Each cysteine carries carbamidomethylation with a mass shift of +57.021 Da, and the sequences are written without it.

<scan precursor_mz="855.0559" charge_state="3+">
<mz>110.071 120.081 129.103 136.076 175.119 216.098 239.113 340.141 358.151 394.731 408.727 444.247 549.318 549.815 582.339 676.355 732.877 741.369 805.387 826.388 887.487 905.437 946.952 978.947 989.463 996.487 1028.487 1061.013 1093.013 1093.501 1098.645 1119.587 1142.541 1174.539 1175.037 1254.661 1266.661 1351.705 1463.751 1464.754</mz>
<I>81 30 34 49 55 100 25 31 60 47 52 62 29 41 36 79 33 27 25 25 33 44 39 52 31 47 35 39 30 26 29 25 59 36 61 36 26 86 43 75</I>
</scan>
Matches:
- SQYEVM(ox)AEQN(deam)RKDAEAWFTSR	35%
- none of these	65%
Precursor neutral mass: 2562.146 Da
Assigned peaks: 175.12 [y1 +R], 741.37 [y12++], 805.39 [y13++ +Q], 905.44 [y15++ +AE], 978.95 [y16++ +M(ox)], 1028.49 [y17++ +V], 1093.01 [y18++ +E], 1174.54 [y19++ +Y], 216.10 [b2 +SQ], 946.95 [y16-CH4SO++], 996.49 [y17-CH4SO++], 1061.01 [y18-CH4SO++], 1142.54 [y19-CH4SO++], 120.08 [F immonium], 136.08 [Y immonium], 1175.04 [y19++ M+1]

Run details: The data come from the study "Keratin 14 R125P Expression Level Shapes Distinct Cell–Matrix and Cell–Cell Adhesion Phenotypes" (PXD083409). Sample organism: Homo sapiens. Experimental condition: material: integrin adhesion complexes from keratinocytes; time: 72 h culture; extract: DTBP-crosslinked integrin adhesion complex isolation, in-gel trypsin digestion. Protease used: trypsin. Instrument used: Q Exactive HF.